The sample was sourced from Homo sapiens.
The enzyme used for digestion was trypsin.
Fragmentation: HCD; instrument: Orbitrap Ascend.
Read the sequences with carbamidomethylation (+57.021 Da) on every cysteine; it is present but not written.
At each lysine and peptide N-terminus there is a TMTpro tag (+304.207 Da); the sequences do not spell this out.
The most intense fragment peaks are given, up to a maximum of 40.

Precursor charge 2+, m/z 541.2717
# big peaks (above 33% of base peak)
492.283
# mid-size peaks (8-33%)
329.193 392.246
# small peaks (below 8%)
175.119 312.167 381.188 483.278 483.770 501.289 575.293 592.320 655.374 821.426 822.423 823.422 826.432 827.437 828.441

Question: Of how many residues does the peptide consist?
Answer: Peptide length = 7 residues.

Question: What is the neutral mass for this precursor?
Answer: Using (m/z − 1.00728) × 2, the mass is 1080.529 Da.

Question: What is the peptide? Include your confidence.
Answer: SPPS(+79.97)PGR
How sure: secure, 98%

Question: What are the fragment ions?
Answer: y1 175.119, y3-NH3 312.167, y3 329.193, b1 392.246, prec-H3PO4++ 492.283, y6-H3PO4 592.320, b4-H3PO4 655.374

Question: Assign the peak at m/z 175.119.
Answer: At m/z 175.119: y1, corresponding to the last residue (R), charge 1+.

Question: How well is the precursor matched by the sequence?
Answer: Error -0.1 ppm vs. calculated m/z 541.2718.

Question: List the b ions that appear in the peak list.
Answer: b1.